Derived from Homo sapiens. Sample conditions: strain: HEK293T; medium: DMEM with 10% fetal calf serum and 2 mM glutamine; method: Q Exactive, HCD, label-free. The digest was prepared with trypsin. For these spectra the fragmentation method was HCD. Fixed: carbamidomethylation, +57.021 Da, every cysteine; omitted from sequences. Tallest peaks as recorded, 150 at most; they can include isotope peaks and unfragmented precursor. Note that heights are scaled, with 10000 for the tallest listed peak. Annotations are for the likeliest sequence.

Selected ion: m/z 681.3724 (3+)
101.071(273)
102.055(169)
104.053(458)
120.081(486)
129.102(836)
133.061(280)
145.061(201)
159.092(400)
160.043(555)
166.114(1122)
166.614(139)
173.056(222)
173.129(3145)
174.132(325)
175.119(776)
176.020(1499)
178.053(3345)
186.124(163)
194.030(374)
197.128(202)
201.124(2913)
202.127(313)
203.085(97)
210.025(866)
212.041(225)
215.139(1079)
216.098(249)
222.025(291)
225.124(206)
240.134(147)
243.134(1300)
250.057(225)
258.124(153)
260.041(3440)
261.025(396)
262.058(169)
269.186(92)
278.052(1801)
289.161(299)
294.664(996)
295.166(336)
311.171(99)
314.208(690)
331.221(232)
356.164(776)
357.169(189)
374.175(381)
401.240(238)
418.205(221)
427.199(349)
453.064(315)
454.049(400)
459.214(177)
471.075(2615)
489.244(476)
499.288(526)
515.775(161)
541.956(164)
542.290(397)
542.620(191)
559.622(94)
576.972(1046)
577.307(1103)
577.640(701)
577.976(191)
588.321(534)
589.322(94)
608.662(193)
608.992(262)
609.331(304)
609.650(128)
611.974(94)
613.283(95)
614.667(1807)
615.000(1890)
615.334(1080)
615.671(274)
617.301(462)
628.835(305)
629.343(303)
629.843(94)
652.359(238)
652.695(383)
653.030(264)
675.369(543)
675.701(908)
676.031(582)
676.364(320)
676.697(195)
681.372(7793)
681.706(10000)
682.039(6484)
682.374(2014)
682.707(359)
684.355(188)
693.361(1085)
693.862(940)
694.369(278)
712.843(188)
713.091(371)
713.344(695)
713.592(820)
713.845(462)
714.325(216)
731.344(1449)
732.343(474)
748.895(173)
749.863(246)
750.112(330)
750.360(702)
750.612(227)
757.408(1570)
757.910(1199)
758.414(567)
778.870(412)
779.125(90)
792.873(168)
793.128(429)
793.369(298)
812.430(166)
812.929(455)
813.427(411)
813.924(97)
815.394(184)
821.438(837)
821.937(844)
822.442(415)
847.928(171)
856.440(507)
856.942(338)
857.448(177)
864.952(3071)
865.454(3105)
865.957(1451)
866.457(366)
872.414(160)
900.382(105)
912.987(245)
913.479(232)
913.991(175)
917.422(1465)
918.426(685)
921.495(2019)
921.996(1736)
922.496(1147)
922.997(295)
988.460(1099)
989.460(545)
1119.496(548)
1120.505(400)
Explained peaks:
101.07,imm. Q
102.06,imm. E
166.11,y2²⁺
166.61,y2²⁺+i
173.13,a2
174.13,a2+i
175.12,y1
201.12,b2
202.13,b2+i
294.66,y4²⁺
295.17,y4²⁺+i
314.21,b3
331.22,y2
401.24,b4
576.97,y14³⁺
577.31,y14³⁺+i
577.64,y14³⁺+2i
577.98,y14³⁺+3i
588.32,y4
589.32,y4+i
614.67,y15³⁺
615.00,y15³⁺+i
615.33,y15³⁺+2i
615.67,y15³⁺+3i
628.84,y10²⁺
652.36,y16³⁺
652.70,y16³⁺+i
653.03,y16³⁺+2i
675.37,prec-H2O³⁺
675.70,prec-NH3³⁺
676.03,prec-NH3³⁺+i
676.36,prec-NH3³⁺+2i
676.70,prec-NH3³⁺+3i
681.37,prec³⁺
681.71,prec³⁺+i
682.04,prec³⁺+2i
682.37,prec³⁺+3i
684.36,y11-H2O²⁺
693.36,y11²⁺
693.86,y11²⁺+i
694.37,y11²⁺+2i
748.90,y12-NH3²⁺
757.41,y12²⁺
757.91,y12²⁺+i
758.41,y12²⁺+2i
812.43,y13-H2O²⁺
812.93,y13-NH3²⁺
813.43,y13-NH3²⁺+i
813.92,y13-NH3²⁺+2i
821.44,y13²⁺
821.94,y13²⁺+i
822.44,y13²⁺+2i
847.93,b15-NH3²⁺
856.44,b15²⁺
856.94,b15²⁺+i
857.45,b15²⁺+2i
864.95,y14²⁺
865.45,y14²⁺+i
865.96,y14²⁺+2i
866.46,y14²⁺+3i
912.99,y15-NH3²⁺
921.50,y15²⁺
922.00,y15²⁺+i
922.50,y15²⁺+2i
923.00,y15²⁺+3i
Peptide: SLLSQKENINVLDQERR
Est. probability: 99%
Formula: C85H148N28O30
Calculated monoisotopic mass: 2041.0916 Da
Precursor error: +1.8 ppm
Share of listed intensity explained: 63%
Organism: Homo sapiens
Residues the ladder does not order: N8-D13, Q14-E15